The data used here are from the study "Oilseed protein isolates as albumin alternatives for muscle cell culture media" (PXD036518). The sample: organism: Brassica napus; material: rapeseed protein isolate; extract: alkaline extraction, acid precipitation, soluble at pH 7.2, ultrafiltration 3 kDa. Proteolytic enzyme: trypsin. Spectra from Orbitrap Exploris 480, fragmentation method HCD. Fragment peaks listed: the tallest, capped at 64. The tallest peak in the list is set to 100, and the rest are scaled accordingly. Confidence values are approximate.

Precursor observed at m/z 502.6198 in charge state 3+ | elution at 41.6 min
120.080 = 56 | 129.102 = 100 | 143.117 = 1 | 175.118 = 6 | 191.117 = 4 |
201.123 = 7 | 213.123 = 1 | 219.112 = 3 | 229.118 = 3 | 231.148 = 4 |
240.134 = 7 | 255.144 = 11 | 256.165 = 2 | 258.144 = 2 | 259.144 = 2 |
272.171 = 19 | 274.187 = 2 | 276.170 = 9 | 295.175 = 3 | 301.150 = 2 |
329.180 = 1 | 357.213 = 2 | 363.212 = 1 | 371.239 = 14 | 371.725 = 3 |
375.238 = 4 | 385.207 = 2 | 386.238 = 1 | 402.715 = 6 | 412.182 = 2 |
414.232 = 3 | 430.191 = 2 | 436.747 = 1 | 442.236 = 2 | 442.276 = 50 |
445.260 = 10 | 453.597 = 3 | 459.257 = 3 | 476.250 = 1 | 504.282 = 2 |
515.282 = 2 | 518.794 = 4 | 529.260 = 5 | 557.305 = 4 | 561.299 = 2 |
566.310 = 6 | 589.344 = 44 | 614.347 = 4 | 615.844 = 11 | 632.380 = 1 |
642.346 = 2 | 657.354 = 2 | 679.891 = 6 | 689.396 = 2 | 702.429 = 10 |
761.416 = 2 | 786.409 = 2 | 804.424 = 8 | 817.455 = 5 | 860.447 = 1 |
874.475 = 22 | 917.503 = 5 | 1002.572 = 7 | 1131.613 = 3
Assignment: FKVEKGDIFAVPR
Match confidence: 0.99
Modifications: none; Molecular formula: C71H112N18O18; Calculated monoisotopic mass: 1504.8402 Da; Error: -1.7 ppm; Explained intensity: 69%; Bond coverage: 12 of 12; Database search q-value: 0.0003
Peak labels: 120.080 -> imm(F), 442.276 -> y4, 589.344 -> y5, 874.475 -> y8, 272.171 -> y2, 371.239 -> y3, 255.144 -> y2-17, 615.844 -> y11^2, 702.429 -> y6, 276.170 -> b2, 804.424 -> b7, 1002.572 -> y9, 240.134 -> internal EK-18, 201.123 -> internal VE-28, 402.715 -> b7^2, 566.310 -> y10^2, 679.891 -> y12^2, 175.118 -> y1, 917.503 -> b8, 817.455 -> y7, 557.305 -> y10-18^2, 191.117 -> internal FA-28, 375.238 -> b3, 229.118 -> internal VE, 219.112 -> internal FA, 1131.613 -> y10, 414.232 -> internal VEKG, 295.175 -> y5^2, 453.597 -> y12^3, 459.257 -> b8^2, 357.213 -> internal KVE, 258.144 -> internal EK, 786.409 -> b7-18, 301.150 -> internal KGD, 504.282 -> b4, 259.144 -> b2-17, 689.396 -> b6, 430.191 -> internal EKGD, 632.380 -> b5